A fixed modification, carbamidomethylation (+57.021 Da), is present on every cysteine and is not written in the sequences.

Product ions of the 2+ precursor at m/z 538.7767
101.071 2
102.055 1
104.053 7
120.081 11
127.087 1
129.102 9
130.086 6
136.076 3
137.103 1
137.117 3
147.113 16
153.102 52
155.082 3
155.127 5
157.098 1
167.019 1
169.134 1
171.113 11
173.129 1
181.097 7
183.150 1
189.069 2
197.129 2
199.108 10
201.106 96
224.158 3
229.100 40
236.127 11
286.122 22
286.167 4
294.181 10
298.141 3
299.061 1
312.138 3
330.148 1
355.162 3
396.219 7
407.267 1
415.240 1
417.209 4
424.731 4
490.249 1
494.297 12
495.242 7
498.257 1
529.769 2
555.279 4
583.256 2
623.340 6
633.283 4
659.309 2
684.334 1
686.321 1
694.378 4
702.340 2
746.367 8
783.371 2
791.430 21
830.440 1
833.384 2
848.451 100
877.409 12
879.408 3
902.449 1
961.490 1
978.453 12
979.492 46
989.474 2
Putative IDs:
* PMGPAESLFK - very strong
Modified residues: none
Calculated monoisotopic mass: 1075.5372 Da
Precursor error: +1.5 ppm
Share of listed intensity explained: 70%
Cleavages seen: 9 of 9
Protein's organism: Homo sapiens
Neutral mass: 1075.539 Da
Ions assigned: imm(E) = 102.055; imm(M) = 104.053; imm(F) = 120.081; internal-GP-CO = 127.087; y1-H2O+ = 129.102; y1-NH3+ = 130.086; y1+ = 147.113; internal-GP = 155.082; internal-MG = 189.069; a2+ = 201.106; b2+ = 229.100; b3+ = 286.122; y2+ = 294.181; internal-PAE = 298.141; internal-GPAE = 355.162; y7++ = 396.219; y3+ = 407.267; y8++ = 424.731; y9++ = 490.249; y4+ = 494.297; internal-PAESL = 498.257; parent-H2O++ = 529.769; b6+ = 583.256; y5+ = 623.340; y6+ = 694.378; b8+ = 783.371; y7+ = 791.430; y8-H2O+ = 830.440; y8+ = 848.451; y9-H2O+ = 961.490; y9+ = 979.492

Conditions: Sample from Homo sapiens. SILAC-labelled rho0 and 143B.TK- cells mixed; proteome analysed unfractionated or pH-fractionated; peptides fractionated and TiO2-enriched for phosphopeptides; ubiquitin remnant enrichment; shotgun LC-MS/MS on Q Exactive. Recorded for this sample: material: cells; strain: 143B.TK- and its rho0 derivative (mixed); method: SILAC labelling, Q Exactive; silac mix: rho0 cells versus parental 143B.TK- cells. These are HCD spectra.